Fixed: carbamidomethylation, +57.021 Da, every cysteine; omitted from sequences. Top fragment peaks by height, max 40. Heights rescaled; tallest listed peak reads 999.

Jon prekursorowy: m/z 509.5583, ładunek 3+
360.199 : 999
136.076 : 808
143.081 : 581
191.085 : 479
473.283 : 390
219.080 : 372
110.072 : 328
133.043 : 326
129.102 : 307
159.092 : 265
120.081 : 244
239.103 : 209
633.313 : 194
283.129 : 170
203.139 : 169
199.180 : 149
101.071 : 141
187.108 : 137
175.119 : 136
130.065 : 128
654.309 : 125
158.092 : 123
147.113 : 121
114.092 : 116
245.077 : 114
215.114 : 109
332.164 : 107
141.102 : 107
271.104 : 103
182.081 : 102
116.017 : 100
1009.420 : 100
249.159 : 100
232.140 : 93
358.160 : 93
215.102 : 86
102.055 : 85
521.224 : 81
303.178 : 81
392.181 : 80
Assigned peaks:
m/z 175.119: y1
m/z 232.140: y2
m/z 303.178: y3
m/z 360.199: y4
m/z 473.283: y5
m/z 633.313: y6
m/z 1009.420: y9
m/z 219.080: b2
m/z 332.164: b3
m/z 158.092: y1-NH3
m/z 215.114: y2-NH3
m/z 191.085: a2
m/z 133.043: immonium C(cam)
m/z 159.092: immonium W
Candidate: SMIWDCTCIGAGR
Est. probability: 99%
Modifications: only the fixed ones
Molecular formula: C62H99N19O20S3
Precursor mass error: +3.6 ppm
Explained intensity: 44%
Backbone bonds with an ion: 9 of 12
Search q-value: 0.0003
Source protein: Fibronectin (FN1, Q28377)
Residues: 118-130
Taxon: Equus caballus
Neutral mass: 1525.653 Da
Order not fixed by the main ion series: S1-M2, D5-T7

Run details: The sample was sourced from Equus caballus. Sample conditions: material: synovial fluid; extract: ProteoMiner depleted. Digest: trypsin. Analysis was carried out on Q Exactive.